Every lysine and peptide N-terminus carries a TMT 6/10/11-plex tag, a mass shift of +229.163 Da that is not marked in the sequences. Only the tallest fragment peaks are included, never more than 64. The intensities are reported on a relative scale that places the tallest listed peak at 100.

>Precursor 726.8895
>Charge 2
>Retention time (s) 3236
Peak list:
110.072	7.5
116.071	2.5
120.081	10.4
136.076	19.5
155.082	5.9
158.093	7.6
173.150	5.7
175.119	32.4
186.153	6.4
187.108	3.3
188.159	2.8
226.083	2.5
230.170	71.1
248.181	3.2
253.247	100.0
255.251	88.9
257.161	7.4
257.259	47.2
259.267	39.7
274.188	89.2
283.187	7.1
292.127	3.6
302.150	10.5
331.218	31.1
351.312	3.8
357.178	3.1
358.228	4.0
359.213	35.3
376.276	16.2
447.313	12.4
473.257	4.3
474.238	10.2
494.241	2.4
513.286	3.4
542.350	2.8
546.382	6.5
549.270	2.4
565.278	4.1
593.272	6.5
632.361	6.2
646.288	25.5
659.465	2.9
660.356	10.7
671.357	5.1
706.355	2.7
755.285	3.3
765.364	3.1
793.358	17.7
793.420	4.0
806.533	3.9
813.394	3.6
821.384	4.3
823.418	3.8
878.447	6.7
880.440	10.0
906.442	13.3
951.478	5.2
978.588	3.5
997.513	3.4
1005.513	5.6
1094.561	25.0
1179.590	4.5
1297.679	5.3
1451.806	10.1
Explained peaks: 120.08 immonium F, 136.08 immonium Y, 158.09 y_1-NH3, 175.12 y_1, 230.17 tag ion, 257.16 y_2-NH3, 274.19 y_2, 292.13 int YGA, 302.15 int PGF, 331.22 a_1, 357.18 int GAID, 359.21 b_1, 513.29 b_3, 593.27 int PGFYGA, 632.36 a_4, 660.36 b_4, 793.42 y_7, 823.42 b_5, 880.44 b_6, 951.48 b_7, 997.51 y_9, 1094.56 y_10, 1179.59 b_9
Sequence: EPGFYGAIDVR
Estimated probability: 99%
Formula: C64[13C]4H102N15[15N]O19
Matched intensity: 44%
Bonds covered: 9 of 10
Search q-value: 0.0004
Protein match: Xaa-Pro dipeptidase (KIW84_070578, A0A9D4VI62)
Precursor neutral mass: 1451.764 Da
Residues whose order the peaks leave open: I8-D9
Probably mixed in: EDGDFLVAK/2 at m/z 726.41, with 376.28 y_1, 447.31 y_2, 474.24 b_2, 546.38 y_3, 646.29 b_4, 659.47 y_4, 793.36 b_5, 806.53 y_5, 906.44 b_6, 978.59 y_7, 1005.51 b_7

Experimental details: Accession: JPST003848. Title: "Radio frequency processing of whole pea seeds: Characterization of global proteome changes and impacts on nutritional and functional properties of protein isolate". The origin of the sample is Lathyrus oleraceus subsp. oleraceus. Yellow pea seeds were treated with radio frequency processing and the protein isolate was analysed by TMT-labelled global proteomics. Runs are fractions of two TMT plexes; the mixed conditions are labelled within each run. The proteins were cleaved with trypsin. The measurements were made on Q Exactive.